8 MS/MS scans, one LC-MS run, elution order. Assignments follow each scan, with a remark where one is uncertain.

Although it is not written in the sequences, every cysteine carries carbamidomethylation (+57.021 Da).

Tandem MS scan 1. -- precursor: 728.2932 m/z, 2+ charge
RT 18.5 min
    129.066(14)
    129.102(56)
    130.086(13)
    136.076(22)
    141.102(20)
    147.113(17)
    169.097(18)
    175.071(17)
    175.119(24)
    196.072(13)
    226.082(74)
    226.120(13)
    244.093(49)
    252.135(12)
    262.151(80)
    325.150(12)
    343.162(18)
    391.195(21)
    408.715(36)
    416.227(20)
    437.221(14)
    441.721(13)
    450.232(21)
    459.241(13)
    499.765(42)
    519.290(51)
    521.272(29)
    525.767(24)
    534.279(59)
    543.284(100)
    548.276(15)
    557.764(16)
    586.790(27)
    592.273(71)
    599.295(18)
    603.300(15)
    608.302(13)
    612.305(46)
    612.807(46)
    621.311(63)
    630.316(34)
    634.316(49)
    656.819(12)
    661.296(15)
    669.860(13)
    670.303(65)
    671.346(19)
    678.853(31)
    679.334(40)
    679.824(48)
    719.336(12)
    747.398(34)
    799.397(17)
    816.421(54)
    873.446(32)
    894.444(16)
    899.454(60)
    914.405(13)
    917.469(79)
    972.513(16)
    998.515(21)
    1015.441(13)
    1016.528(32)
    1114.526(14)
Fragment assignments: 175.119 = y1 +R; 262.151 = y2 +S; 391.195 = y3 +E; 519.290 = y4 +K; 634.316 = y5 +D; 747.398 = y6 +I; 914.405 = y7 +S(ph); 1015.441 = y8 +T; 1114.526 = y9 +V; 557.764 = y9 2+; 175.071 = b2 +SS; 816.421 = y7-H3PO4; 408.715 = y7-H3PO4 2+; 917.469 = y8-H3PO4; 459.241 = y8-H3PO4 2+; 1016.528 = y9-H3PO4; 592.273 = y10-H3PO4 2+; 244.093 = b3-H3PO4; 343.162 = b4-H3PO4
First choice: SSS(ph)VTS(ph)IDKESR - high, 98%
Precursor error: +1.9 ppm; Protein: Syntaxin-binding protein 5 (Stxbp5, Q8K400); Measured neutral mass: 1454.572 Da; Stretches of unproven order: none

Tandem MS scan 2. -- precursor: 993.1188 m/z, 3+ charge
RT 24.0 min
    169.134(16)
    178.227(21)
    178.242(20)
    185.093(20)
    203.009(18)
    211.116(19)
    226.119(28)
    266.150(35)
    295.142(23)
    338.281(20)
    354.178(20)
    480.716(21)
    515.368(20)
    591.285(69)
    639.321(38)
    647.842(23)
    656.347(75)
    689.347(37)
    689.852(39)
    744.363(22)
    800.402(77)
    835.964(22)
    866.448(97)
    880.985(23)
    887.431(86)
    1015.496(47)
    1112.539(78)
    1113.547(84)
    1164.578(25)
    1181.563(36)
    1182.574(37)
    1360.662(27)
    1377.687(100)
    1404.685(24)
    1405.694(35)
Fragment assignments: 656.347 = y5; 800.402 = y7 +GS; 887.431 = y8 +S; 1015.496 = y9 +Q; 1112.539 = y10 +P; 185.093 = b2 +SP; 639.321 = y5-NH3; 1181.563 = y11-H3PO4; 591.285 = y11-H3PO4 2+; 1377.687 = y13-H3PO4; 689.347 = y13-H3PO4 2+; 866.448 = b8-H3PO4; 1404.685 = b13-H3PO4; 226.119 = internal PQ; 354.178 = internal QQP; 689.852 = y13-H3PO4 2+ M+1; 1113.547 = y10 M+1; 1182.574 = y11-H3PO4 M+1; 1405.694 = b13-H3PO4 M+1
First choice: SPSQQRLS(ph)PQGQQPVS(ph)PQSGSPQQQR - low, 55%; else S(ph)PSQQRLSPQGQQPVS(ph)PQSGSPQQQR - very low, 20%; else SPS(ph)QQRLSPQGQQPVS(ph)PQSGSPQQQR - very low, 15%
The peaks do not settle the modification site.
Protein: Synapsin-3 (Syn3, Q8JZP2); Measured neutral mass: 2976.335 Da

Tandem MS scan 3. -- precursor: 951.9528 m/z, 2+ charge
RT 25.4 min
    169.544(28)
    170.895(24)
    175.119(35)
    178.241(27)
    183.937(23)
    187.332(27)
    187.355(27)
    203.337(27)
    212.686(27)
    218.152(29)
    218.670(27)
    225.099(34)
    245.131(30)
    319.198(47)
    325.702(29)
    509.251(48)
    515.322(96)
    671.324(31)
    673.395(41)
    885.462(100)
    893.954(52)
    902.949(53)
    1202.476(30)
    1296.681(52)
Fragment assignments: 218.152 = y2 +AK; 319.198 = y3 +T; 515.322 = y5 +PV; 673.395 = y7 +AS; 885.462 = y9 +PD; 1296.681 = y13; 509.251 = b5-H3PO4; 902.949 = parent-H3PO4 2+; 225.099 = internal SH
First choice: KSHSS(ph)PSLNPDASPVTAK - medium, 70%; else KS(ph)HSSPSLNPDASPVTAK - very low, 10%; else KSHS(ph)SPSLNPDASPVTAK - very low, 5%
The peaks do not settle the modification site.
Protein: PH and SEC7 domain-containing protein 3 (Psd3, Q2PFD7); Measured neutral mass: 1901.891 Da

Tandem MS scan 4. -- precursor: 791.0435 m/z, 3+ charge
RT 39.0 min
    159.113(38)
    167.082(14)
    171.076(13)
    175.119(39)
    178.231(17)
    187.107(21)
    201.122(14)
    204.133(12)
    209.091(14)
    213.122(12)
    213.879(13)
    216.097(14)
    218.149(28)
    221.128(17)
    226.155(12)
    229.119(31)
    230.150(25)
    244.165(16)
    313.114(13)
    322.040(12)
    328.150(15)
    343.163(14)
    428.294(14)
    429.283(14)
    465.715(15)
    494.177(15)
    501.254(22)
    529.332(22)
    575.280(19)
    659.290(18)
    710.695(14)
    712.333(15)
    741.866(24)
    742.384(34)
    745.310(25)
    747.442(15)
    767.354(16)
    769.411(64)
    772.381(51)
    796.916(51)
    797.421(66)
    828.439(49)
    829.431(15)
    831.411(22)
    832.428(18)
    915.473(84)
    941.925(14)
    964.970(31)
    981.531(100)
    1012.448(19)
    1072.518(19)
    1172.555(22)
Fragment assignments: 218.149 = y2 +AK; 428.294 = y4 +PI; 529.332 = y5 +T; 828.439 = y8 +PSD; 796.916 = y15 2+; 229.119 = b2 +LD; 343.163 = b3 +N; 915.473 = y18-H3PO4 2+; 1012.448 = b19-NH3 2+; 201.122 = a2; 328.150 = internal PTE; 797.421 = y15 2+ M+1
First choice: LDNTPAS(ph)PPRSPTEPSDTPIAK - fairly high, 85%
Precursor error: -0.7 ppm; Protein: Transforming acidic coiled-coil-containing protein 2 (Tacc2, Q9JJG0); Measured neutral mass: 2370.109 Da; Stretches of unproven order: L1-D2, T4-S7, P8-E14, P15-D17, P19-I20, A21-K22

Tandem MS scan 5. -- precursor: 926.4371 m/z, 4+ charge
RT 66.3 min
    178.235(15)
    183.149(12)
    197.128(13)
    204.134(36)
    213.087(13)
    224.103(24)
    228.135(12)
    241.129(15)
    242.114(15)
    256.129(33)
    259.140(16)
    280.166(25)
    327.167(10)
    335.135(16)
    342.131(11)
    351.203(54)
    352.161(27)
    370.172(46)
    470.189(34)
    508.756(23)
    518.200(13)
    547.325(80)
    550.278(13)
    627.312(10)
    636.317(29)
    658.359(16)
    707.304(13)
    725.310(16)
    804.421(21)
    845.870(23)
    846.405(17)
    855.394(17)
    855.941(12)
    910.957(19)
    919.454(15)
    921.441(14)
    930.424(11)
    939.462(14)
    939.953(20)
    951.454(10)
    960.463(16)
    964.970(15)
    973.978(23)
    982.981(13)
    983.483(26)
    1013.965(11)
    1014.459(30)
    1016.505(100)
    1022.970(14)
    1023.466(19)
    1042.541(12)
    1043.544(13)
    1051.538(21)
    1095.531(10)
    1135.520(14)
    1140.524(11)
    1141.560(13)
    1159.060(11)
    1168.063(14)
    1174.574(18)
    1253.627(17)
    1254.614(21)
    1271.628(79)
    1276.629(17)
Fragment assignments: 204.134 = y2 +GK; 351.203 = y3 +F; 547.325 = y5 +PV; 804.421 = y7 +EQ; 919.454 = y8 +D; 1016.505 = y9 +P; 508.756 = y9 2+; 1174.574 = y11 +GT; 1271.628 = y12 +P; 636.317 = y12 2+; 658.359 = y6-NH3; 550.278 = y10-H2O 2+; 1253.627 = y12-H2O; 627.312 = y12-H2O 2+; 845.870 = b15-H2O 2+; 910.957 = b17-H3PO4 2+; 939.462 = b18-H3PO4 2+; 982.981 = b19-H3PO4 2+; 1022.970 = b19-H2O 2+; 1023.466 = b19-NH3 2+; 197.128 = internal PV; 213.087 = internal PD; 224.103 = internal GSP-H2O; 242.114 = internal GSP; 256.129 = internal PGT; 342.131 = internal PDE; 370.172 = internal PGSQ; 470.189 = internal PDEQ; 983.483 = b19-H3PO4 2+ M+1
First choice: EGS(ph)PLKEESLAREDSPLGSPGSQPGTPDEQPVFGK - low, 55%; else EGSPLKEESLAREDS(ph)PLGSPGSQPGTPDEQPVFGK - very low, 25%; else EGSPLKEES(ph)LAREDSPLGSPGSQPGTPDEQPVFGK - very low, 10%
The peaks do not settle the modification site.
Protein: Ermin (Ermn, Q5EBJ4); Measured neutral mass: 3701.719 Da

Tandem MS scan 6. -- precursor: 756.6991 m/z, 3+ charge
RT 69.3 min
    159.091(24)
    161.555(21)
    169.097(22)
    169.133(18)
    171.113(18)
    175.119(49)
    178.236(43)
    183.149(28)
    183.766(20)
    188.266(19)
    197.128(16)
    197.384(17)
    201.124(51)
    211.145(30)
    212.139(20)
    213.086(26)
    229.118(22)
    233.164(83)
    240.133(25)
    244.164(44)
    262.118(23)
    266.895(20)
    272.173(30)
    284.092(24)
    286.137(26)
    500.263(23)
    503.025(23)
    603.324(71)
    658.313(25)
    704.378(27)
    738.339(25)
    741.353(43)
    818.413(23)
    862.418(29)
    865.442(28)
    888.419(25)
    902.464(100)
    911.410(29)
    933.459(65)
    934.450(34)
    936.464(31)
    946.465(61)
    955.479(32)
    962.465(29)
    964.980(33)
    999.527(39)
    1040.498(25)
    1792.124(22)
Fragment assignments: 175.119 = y1 +R; 272.173 = y2 +P; 603.324 = y5 +PSF; 704.378 = y6 +T; 902.464 = y8 +PT; 999.527 = y9 +P; 500.263 = y9 2+; 955.479 = y18-H3PO4 2+; 233.164 = a2; 286.137 = internal TSP
First choice: IFPDRLS(ph)GDTSPPTTPSFPR - low, 45%; else IFPDRLSGDTS(ph)PPTTPSFPR - very low, 30%; else IFPDRLSGDT(ph)SPPTTPSFPR - very low, 10%
The peaks do not settle the modification site.
Protein: Lethal(3)malignant brain tumor-like protein 3 (L3mbtl3, Q8BLB7); Measured neutral mass: 2267.075 Da

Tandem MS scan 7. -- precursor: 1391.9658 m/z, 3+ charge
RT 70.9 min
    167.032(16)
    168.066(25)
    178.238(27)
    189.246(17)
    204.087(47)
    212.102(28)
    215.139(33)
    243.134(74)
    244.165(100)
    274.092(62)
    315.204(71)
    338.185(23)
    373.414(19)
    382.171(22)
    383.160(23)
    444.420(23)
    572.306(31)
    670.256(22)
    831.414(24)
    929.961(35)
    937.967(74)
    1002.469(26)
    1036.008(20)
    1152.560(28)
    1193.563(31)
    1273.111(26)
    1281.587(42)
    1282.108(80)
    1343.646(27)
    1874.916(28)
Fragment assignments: 244.165 = y2 +PK; 315.204 = y3 +A; 572.306 = y6 +AAD; 1152.560 = y11; 1874.916 = y18; 937.967 = y18 2+; 1281.587 = y25 2+; 243.134 = b2 +IE; 1273.111 = y25-NH3 2+; 215.139 = a2; 212.102 = internal PN
First choice: IELPNSTSTEVEMT(ph)PSSEASEPVQNGNLSHNIEAADAPK - very low, 20%; else IELPNSTS(ph)TEVEMTPSSEASEPVQNGNLSHNIEAADAPK - very low, 10%; else IELPNS(ph)TSTEVEMTPSSEASEPVQNGNLSHNIEAADAPK - very low, 10%; else IELPNSTST(ph)EVEMTPSSEASEPVQNGNLSHNIEAADAPK - very low, 5%
The peaks do not settle the modification site.
Measured neutral mass: 4172.876 Da

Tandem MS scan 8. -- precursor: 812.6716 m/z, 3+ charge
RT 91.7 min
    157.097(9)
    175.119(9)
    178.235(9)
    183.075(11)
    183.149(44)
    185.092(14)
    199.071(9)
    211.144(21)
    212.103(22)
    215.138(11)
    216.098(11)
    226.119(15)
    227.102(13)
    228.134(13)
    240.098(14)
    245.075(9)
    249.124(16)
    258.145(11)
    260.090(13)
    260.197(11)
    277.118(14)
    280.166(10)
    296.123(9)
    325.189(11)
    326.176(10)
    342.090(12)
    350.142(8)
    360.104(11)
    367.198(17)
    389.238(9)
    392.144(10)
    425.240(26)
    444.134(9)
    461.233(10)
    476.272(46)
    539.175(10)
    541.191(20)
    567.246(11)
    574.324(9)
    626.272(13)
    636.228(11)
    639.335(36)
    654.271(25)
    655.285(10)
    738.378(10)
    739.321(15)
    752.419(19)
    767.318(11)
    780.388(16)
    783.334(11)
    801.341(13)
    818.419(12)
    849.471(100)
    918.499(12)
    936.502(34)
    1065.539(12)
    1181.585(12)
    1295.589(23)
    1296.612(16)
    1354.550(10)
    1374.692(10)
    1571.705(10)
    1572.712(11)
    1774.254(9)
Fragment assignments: 389.238 = y3 +LEK; 476.272 = y4 +S; 639.335 = y5 +Y; 752.419 = y6 +L; 849.471 = y7 +P; 425.240 = y7 2+; 936.502 = y8 +S; 1065.539 = y9 +E; 1295.589 = y11 +DD; 1571.705 = y13 +FE; 258.145 = y2-H2O; 918.499 = y8-H2O; 183.075 = b2-H2O; 240.098 = b3-H2O; 767.318 = b8-H3PO4; 260.090 = internal SGD; 342.090 = internal EDD-H2O; 360.104 = internal EDD; 392.144 = internal FED; 574.324 = internal PLYSL; 1572.712 = y13 M+1
First choice: (ac)-ASGDDS(ph)PIFEDDESPLYSLEK - medium, 70%; else (ac)-AS(ph)GDDSPIFEDDESPLYSLEK - very low, 20%
The peaks do not settle the modification site.
Protein: Fas apoptotic inhibitory molecule 1 (Faim, D3Z3C1); Measured neutral mass: 2434.993 Da

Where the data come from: The material is from Mus musculus. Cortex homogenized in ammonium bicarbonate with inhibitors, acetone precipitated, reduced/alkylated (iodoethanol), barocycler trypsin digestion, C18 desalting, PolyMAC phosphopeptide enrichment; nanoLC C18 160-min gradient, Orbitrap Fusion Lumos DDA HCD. Experimental condition: strain: C57; material: sensorimotor cortex homogenate; treatment: alpha-synuclein preformed fibrils; time: 3 months post-injection; extract: phosphopeptide enrichment (PolyMAC). Enzyme: trypsin. Fragmentation was carried out by HCD, with Orbitrap Fusion Lumos as the instrument.